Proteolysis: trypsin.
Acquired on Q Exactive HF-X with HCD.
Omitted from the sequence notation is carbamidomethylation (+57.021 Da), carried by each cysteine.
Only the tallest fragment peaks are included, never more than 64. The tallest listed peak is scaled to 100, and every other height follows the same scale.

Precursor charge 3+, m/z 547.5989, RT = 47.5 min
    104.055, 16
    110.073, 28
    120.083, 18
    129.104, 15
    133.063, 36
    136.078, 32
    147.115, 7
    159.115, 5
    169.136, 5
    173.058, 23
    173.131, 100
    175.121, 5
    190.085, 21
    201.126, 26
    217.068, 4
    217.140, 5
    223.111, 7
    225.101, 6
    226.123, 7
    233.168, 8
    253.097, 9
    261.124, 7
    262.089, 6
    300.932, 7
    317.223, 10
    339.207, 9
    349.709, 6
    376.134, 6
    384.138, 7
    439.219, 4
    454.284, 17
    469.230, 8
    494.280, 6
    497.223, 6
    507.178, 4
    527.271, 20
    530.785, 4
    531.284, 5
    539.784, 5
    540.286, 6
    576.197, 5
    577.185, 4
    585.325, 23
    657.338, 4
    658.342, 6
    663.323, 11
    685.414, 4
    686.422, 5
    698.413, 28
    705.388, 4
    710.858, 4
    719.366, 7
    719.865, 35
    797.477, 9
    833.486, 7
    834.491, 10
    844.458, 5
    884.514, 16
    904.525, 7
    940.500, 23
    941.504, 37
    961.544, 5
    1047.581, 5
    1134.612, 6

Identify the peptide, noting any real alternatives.
M(ox)NNMSYSVLMHGLK
Chance of being right: 0.98

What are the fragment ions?
104.055 M immonium
110.073 H immonium
129.104 y1-H2O
136.078 Y immonium
147.115 y1
159.115 y3^2
262.089 b2
317.223 y3
349.709 y6^2
376.134 b3
439.219 LMHG internal
454.284 y4
507.178 b4
576.197 b5-H2O
577.185 b5-NH3
585.325 y5
698.413 y6
797.477 y7
884.514 y8
1047.581 y9
1134.612 y10

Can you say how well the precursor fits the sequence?
That is an error of +13.9 ppm, since the calculated m/z is 547.5913.

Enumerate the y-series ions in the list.
y1, y3, y4, y5, y6, y7, y8, y9 and y10.

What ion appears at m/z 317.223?
Peak m/z 317.223 -> y3: the last 3 residues (GLK), charge 1+.